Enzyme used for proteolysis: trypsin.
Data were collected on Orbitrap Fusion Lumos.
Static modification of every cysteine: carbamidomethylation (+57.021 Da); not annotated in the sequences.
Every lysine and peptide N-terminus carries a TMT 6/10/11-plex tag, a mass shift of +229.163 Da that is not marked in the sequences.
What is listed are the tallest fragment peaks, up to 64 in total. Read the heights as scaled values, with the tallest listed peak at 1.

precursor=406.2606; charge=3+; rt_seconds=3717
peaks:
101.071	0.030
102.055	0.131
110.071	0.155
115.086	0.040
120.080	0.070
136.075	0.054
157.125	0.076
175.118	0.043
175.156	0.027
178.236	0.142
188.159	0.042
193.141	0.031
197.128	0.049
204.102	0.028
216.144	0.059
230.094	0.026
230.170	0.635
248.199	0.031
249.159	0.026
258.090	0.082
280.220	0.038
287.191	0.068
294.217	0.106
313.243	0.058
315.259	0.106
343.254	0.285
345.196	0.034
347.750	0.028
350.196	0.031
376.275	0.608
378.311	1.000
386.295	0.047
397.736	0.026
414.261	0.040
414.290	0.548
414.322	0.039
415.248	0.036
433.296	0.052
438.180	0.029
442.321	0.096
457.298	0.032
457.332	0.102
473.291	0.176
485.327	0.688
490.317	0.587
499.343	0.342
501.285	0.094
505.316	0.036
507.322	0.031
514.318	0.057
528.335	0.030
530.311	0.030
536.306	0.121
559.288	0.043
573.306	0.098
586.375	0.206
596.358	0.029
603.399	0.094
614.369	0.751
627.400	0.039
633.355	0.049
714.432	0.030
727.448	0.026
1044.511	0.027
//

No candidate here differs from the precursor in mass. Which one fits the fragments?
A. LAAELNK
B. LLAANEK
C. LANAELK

Option A.

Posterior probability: 98%
Annotation: {"376.275": "y1 +K", "490.317": "y2 +N", "603.399": "y3 +L", "343.254": "b1 +L", "414.290": "b2 +A", "485.327": "b3 +A", "614.369": "b4 +E", "727.448": "b5 +L", "473.291": "y2-NH3", "586.375": "y3-NH3", "714.432": "y4-H2O", "596.358": "b4-H2O", "315.259": "a1", "386.295": "a2", "457.332": "a3", "102.055": "imm E", "230.170": "tag ion"}